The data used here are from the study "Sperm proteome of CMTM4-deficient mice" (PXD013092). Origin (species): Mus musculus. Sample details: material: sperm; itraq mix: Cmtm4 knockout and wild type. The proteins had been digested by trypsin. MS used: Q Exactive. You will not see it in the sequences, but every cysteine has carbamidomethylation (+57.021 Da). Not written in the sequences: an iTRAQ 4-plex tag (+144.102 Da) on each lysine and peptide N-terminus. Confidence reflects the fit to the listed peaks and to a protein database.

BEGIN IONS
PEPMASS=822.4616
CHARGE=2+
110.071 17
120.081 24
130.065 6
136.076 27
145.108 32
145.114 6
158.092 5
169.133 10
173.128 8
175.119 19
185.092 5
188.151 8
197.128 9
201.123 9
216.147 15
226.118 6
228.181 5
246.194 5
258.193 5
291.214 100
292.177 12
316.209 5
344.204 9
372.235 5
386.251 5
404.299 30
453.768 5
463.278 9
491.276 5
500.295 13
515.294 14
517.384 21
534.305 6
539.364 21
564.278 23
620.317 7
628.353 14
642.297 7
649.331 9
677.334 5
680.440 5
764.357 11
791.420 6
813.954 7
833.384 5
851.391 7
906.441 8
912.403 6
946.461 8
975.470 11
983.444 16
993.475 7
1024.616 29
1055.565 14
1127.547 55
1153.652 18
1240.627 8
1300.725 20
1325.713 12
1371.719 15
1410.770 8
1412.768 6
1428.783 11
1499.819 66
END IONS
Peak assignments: 291.214 y1, 404.299 y2, 517.384 y3, 680.440 y4, 292.177 b1, 534.305 b3, 649.331 b4, 764.357 b5, 851.391 b6, 1127.547 b8, 1240.627 b9, 833.384 b6-H2O, 946.461 b7-H2O, 813.954 prec-NH3++, 120.081 imm(F), 136.076 imm(Y), 145.108 cleaved tag
Candidates, best first:
- FLEDDSLYLLK, 99%
PTMs: only the fixed ones; Theoretical neutral mass: 1642.9062 Da; Matched intensity: 40%; Bond coverage: 9 of 10; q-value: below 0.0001; Measured neutral mass: 1642.909 Da; Order taken from the database: L2-E3